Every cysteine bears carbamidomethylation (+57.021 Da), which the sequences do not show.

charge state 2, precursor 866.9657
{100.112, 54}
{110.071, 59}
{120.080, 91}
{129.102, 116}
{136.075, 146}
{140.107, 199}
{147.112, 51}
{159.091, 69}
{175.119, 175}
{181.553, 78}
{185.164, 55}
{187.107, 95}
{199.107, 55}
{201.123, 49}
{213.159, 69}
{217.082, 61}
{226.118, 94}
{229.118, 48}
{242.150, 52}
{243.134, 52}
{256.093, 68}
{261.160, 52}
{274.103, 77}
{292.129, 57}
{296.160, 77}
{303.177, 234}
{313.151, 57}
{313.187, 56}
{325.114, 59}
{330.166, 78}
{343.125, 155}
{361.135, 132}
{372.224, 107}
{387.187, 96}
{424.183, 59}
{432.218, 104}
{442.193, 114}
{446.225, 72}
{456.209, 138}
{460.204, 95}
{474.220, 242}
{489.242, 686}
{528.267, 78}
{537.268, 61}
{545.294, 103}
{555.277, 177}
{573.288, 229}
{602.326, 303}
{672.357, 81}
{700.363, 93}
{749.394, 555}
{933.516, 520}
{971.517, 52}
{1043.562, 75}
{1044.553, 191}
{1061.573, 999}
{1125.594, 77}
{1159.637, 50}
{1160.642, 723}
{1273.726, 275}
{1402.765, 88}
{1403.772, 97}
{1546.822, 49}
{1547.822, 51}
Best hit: VSGSELVQK[Propionyl]FIGEGAR
Confidence: highly likely
PTMs: propionylation on K9
Precursor error: +0.7 ppm
Intensity explained: 75%
Bond coverage: 12 of 15
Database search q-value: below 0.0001
Order taken from the database: V1-S2, G3-S4, G14-A15
Annotated peaks:
m/z 120.080: immonium F
m/z 175.119: y(1)
m/z 185.164: int(LV-CO)
m/z 187.107: b(2)
m/z 213.159: int(LV)
m/z 217.082: int(SE)
m/z 226.118: b(3)-H2O
m/z 243.134: int(EL)
m/z 256.093: int(GSE-H2O)
m/z 261.160: int(FI)
m/z 274.103: int(GSE)
m/z 303.177: y(3)
m/z 313.151: b(4)-H2O
m/z 313.187: int(QK[Propionyl])
m/z 330.166: int(SEL)
m/z 361.135: int(SGSE)
m/z 387.187: int(GSEL)
m/z 432.218: y(4)
m/z 442.193: b(5)-H2O
m/z 460.204: b(5)
m/z 489.242: y(5)
m/z 545.294: a(6)
m/z 555.277: b(6)-H2O
m/z 573.288: b(6)
m/z 602.326: y(6)
m/z 672.357: b(7)
m/z 749.394: y(7)
m/z 933.516: y(8)
m/z 1043.562: y(9)-H2O
m/z 1044.553: y(9)-NH3
m/z 1061.573: y(9)
m/z 1160.642: y(10)
m/z 1273.726: y(11)
m/z 1402.765: y(12)
m/z 1403.772: y(12) 13C
m/z 1546.822: y(14)
m/z 1547.822: y(14) 13C

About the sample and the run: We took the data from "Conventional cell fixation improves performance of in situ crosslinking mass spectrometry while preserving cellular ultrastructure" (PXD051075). The study's record names Escherichia coli and Homo sapiens. Sample details: strain: A549; material: cells; treatment: no fixation; dose: 1 mM labeling reagent; time: 30 min labeling; medium: Ham's F-12K with 10% FBS. The enzyme used for digestion was trypsin. Mass spectrometer: Orbitrap Eclipse. Fragmentation method: HCD.